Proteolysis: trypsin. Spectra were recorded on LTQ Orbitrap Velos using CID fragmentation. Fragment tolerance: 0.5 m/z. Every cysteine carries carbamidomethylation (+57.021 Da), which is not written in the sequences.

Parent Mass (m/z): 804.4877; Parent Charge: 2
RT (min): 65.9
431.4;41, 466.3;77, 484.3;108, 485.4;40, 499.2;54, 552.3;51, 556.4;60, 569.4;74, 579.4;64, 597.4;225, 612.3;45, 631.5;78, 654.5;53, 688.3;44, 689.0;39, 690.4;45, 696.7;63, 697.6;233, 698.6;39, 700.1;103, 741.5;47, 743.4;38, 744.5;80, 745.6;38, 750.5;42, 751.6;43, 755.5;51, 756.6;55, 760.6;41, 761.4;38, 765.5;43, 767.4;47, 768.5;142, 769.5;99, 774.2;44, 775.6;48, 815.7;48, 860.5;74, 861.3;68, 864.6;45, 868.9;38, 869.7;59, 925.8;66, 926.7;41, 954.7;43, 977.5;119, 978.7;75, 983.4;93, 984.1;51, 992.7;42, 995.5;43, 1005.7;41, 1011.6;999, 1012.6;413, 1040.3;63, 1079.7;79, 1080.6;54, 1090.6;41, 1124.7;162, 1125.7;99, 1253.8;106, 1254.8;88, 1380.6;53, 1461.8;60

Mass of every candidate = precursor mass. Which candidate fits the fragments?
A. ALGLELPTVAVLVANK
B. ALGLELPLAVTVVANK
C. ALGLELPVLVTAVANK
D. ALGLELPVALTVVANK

D, namely ALGLELPVALTVVANK. The b and y ions that match come to 7 for A, 9 for B, 9 for C and 12 for D.

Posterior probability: 99%
What each peak is:
431.4  y4
631.5  y6
744.5  y7
1011.6  y10
1124.7  y11
1253.8  y12
484.3  b5
597.4  b6
864.6  b9
977.5  b10
1461.8  b15
466.3  b5-H2O
579.4  b6-H2O
775.6  b8-H2O
569.4  a6
765.5  a8
485.4  b5+i
745.6  y7+i
1012.6  y10+i
1125.7  y11+i
1254.8  y12+i